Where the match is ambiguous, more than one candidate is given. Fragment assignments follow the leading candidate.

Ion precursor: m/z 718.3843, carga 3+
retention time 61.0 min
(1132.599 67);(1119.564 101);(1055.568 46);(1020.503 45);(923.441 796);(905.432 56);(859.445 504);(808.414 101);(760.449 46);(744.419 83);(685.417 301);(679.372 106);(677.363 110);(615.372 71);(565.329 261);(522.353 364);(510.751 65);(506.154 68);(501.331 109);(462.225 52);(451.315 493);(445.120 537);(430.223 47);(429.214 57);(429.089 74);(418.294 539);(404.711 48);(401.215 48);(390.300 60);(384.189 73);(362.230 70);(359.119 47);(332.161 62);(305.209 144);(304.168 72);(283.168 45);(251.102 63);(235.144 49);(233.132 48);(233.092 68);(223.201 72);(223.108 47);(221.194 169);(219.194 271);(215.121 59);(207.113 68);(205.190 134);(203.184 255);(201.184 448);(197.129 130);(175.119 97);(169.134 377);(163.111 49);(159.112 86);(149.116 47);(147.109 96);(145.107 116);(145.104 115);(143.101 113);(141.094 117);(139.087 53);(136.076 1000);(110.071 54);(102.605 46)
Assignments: {"y1": 451.315, "y2": 522.353, "y3": 685.417, "b1": 418.294, "b2": 565.329, "b3": 679.372, "b4": 808.414, "b5": 923.441, "b7": 1119.564, "b2-CH4SO": 501.331, "b3-CH4SO": 615.372, "b4-CH4SO": 744.419, "b5-CH4SO": 859.445, "b5-H2O": 905.432, "b7-CH4SO": 1055.568, "a1": 390.300, "internal PV-CO": 169.134, "internal PV": 197.129, "internal YS-CO": 223.108, "internal YS-H2O": 233.092, "internal YS": 251.102, "internal NED": 359.119, "internal M[Oxidation]NED": 506.154, "imm. Y": 136.076, "tag ion": 305.209}
Possible peptides:
  [iTRAQ8plex]-LM[Oxidation]NEDPVYSVYAK[iTRAQ8plex] - almost certain, 99%
PTMs: an iTRAQ 8-plex tag on the N-terminus, oxidation on M2 and an iTRAQ 8-plex tag on K13
Elemental formula: C83[13C]14H153N21[15N]2O29S
Monoisotopic mass: 2152.1336 Da
Mass error: -1.2 ppm
Share of listed intensity explained: 59%
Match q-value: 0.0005
Protein: RCG55706 (Stam, A0A0G2K9W6)
Observed mass: 2152.131 Da

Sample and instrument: The sample was sourced from Rattus rattus. Conditions of this sample: material: INS-1E insulinoma cells; strain: INS-1E. Enzyme used for proteolysis: trypsin. Mass spectrometer LTQ Orbitrap Velos, fragmentation HCD.